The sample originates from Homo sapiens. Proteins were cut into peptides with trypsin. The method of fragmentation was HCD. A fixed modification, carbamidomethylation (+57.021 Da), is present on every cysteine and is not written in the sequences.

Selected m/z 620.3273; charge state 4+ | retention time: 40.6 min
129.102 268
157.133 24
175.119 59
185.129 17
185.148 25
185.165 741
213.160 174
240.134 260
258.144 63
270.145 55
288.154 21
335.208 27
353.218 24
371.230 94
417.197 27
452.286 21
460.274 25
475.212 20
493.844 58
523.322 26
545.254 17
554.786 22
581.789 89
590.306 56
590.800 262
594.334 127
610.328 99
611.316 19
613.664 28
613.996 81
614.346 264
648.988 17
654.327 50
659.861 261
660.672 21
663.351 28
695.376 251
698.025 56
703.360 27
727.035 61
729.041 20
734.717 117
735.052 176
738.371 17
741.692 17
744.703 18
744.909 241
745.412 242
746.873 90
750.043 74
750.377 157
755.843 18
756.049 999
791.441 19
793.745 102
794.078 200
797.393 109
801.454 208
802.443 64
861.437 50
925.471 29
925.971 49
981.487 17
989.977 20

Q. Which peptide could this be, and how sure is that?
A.
1. VISSIEQKTSADGNEKKIEM(ox)VR, probability 99%

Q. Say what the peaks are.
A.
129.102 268 unassigned
157.133 24 unassigned
175.119 59 y1
185.129 17 unassigned
185.148 25 unassigned
185.165 741 a2
213.160 174 b2
240.134 260 unassigned
258.144 63 unassigned
270.145 55 internal ISS-H2O
288.154 21 internal ISS
335.208 27 unassigned
353.218 24 internal KIE-H2O
371.230 94 internal KIE
417.197 27 internal SSIE
452.286 21 unassigned
460.274 25 y7++
475.212 20 unassigned
493.844 58 unassigned
523.322 26 unassigned
545.254 17 unassigned
554.786 22 unassigned
581.789 89 unassigned
590.306 56 unassigned
590.800 262 unassigned
594.334 127 unassigned
610.328 99 y10++
611.316 19 unassigned
613.664 28 unassigned
613.996 81 unassigned
614.346 264 unassigned
648.988 17 unassigned
654.327 50 unassigned
659.861 261 unassigned
660.672 21 unassigned
663.351 28 y5
695.376 251 unassigned
698.025 56 y18+++
703.360 27 y12++
727.035 61 y19+++
729.041 20 unassigned
734.717 117 unassigned
735.052 176 unassigned
738.371 17 y13-NH3++
741.692 17 unassigned
744.703 18 unassigned
744.909 241 unassigned
745.412 242 unassigned
746.873 90 y13++
750.043 74 unassigned
750.377 157 unassigned
755.843 18 unassigned
756.049 999 y20+++
791.441 19 y6
793.745 102 y21+++
794.078 200 y21+++ isotope
797.393 109 y14++
801.454 208 unassigned
802.443 64 unassigned
861.437 50 y15++
925.471 29 y16++
925.971 49 y16++ isotope
981.487 17 y17-NH3++
989.977 20 y17++

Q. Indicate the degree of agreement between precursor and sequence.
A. The calculated value is m/z 620.3272, and the resulting error is +0.2 ppm.

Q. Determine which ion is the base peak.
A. The signal at m/z 756.049 corresponds to y20+++, namely the last 20 residues (SSIEQKTSADGNEKKIEMVR), charge 3+.